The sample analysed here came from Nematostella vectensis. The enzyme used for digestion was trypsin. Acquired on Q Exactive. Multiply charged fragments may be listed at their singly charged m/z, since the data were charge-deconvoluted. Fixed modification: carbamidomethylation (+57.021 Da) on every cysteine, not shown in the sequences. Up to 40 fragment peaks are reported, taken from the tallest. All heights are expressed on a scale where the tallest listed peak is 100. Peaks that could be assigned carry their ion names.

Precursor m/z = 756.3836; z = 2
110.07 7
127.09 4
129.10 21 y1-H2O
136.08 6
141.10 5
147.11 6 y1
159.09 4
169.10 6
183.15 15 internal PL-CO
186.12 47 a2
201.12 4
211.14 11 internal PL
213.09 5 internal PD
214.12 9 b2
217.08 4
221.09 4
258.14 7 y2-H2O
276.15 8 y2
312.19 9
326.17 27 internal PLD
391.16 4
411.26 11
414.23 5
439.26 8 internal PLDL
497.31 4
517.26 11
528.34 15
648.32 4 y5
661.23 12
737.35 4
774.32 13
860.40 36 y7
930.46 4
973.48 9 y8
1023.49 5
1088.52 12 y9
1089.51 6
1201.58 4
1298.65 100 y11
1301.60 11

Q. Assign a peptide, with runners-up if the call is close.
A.
  NVPLDLPDEKDEK: 99%

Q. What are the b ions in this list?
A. b2.

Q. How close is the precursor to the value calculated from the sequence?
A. The calculated m/z comes out at 756.3830, for an error of +0.8 ppm.